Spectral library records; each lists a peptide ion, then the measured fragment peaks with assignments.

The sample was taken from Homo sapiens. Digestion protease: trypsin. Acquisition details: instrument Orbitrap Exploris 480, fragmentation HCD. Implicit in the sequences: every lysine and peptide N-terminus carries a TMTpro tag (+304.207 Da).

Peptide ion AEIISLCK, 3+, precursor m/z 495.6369
mass=110.07 ab=96
mass=115.09 ab=51
mass=120.08 ab=310
mass=136.08 ab=189
mass=159.09 ab=38
mass=166.97 ab=39
mass=169.10 ab=37
mass=173.13 ab=278 assignment=IS-CO internal
mass=175.12 ab=56
mass=175.91 ab=36
mass=182.08 ab=48
mass=183.11 ab=94 assignment=IS-H2O internal
mass=195.08 ab=39
mass=201.12 ab=76 assignment=IS internal
mass=226.66 ab=71
mass=230.17 ab=117
mass=233.18 ab=76
mass=244.77 ab=35
mass=254.15 ab=38
mass=268.94 ab=112
mass=272.70 ab=40
mass=277.12 ab=35
mass=300.09 ab=75
mass=305.21 ab=317 assignment=cleaved tag
mass=323.22 ab=57
mass=336.09 ab=48
mass=348.26 ab=56 assignment=a1
mass=376.25 ab=158 assignment=b1
mass=376.29 ab=35
mass=388.29 ab=134
mass=404.28 ab=107
mass=418.30 ab=64
mass=433.27 ab=45
mass=447.29 ab=37
mass=451.32 ab=400 assignment=y1
mass=459.14 ab=62
mass=477.30 ab=61 assignment=a2
mass=491.31 ab=42
mass=504.29 ab=67
mass=505.29 ab=999 assignment=b2
mass=505.33 ab=55
mass=507.87 ab=36
mass=509.27 ab=44
mass=517.37 ab=88
mass=523.29 ab=50
mass=531.38 ab=45
mass=537.31 ab=39 assignment=y2-NH3
mass=537.55 ab=43
mass=546.36 ab=110
mass=548.32 ab=35
mass=554.33 ab=532 assignment=y2
mass=590.38 ab=182 assignment=a3
mass=600.40 ab=65
mass=618.38 ab=738 assignment=b3
mass=618.42 ab=85
mass=667.41 ab=42 assignment=y3
mass=731.46 ab=128 assignment=b4
mass=754.45 ab=153 assignment=y4
mass=796.41 ab=40
mass=800.48 ab=135 assignment=b5-H2O
mass=820.52 ab=39
mass=1031.11 ab=36
mass=1456.35 ab=35
mass=1509.61 ab=38
Est. probability: 99%

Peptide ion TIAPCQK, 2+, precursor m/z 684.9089
mass=110.07 ab=441
mass=112.05 ab=71
mass=112.09 ab=90
mass=115.09 ab=82
mass=120.08 ab=83
mass=136.06 ab=128
mass=136.08 ab=205
mass=141.10 ab=84
mass=152.06 ab=186
mass=155.08 ab=70
mass=158.09 ab=56
mass=159.08 ab=70
mass=169.10 ab=121
mass=173.15 ab=125
mass=175.12 ab=238
mass=175.16 ab=56
mass=179.17 ab=92
mass=212.10 ab=61
mass=230.17 ab=686
mass=232.18 ab=151
mass=233.18 ab=354
mass=244.09 ab=57
mass=249.10 ab=62
mass=297.12 ab=66
mass=304.21 ab=65
mass=305.21 ab=999 assignment=cleaved tag
mass=323.23 ab=125
mass=362.23 ab=88
mass=378.27 ab=73 assignment=a1
mass=388.25 ab=56
mass=388.29 ab=432
mass=406.26 ab=665 assignment=b1
mass=436.25 ab=53
mass=451.32 ab=580 assignment=y1
mass=461.30 ab=79
mass=471.64 ab=86
mass=475.32 ab=65
mass=491.35 ab=117 assignment=a2
mass=501.33 ab=80 assignment=b2-H2O
mass=519.35 ab=433 assignment=b2
mass=522.36 ab=196
mass=562.38 ab=65 assignment=a3
mass=569.09 ab=63
mass=570.83 ab=67
mass=579.38 ab=115 assignment=y2
mass=590.38 ab=536 assignment=b3
mass=618.30 ab=59
mass=619.30 ab=63
mass=621.31 ab=65
mass=623.32 ab=57
mass=625.32 ab=56
mass=682.39 ab=55 assignment=y3
mass=694.40 ab=64
mass=778.43 ab=74
mass=779.44 ab=776 assignment=y4
mass=850.48 ab=248 assignment=y5
mass=963.56 ab=85 assignment=y6
mass=1144.58 ab=53
mass=1149.60 ab=68
mass=1208.69 ab=128
mass=1209.67 ab=92
mass=1211.69 ab=110
mass=1213.70 ab=161
mass=1214.69 ab=84
Est. probability: 99%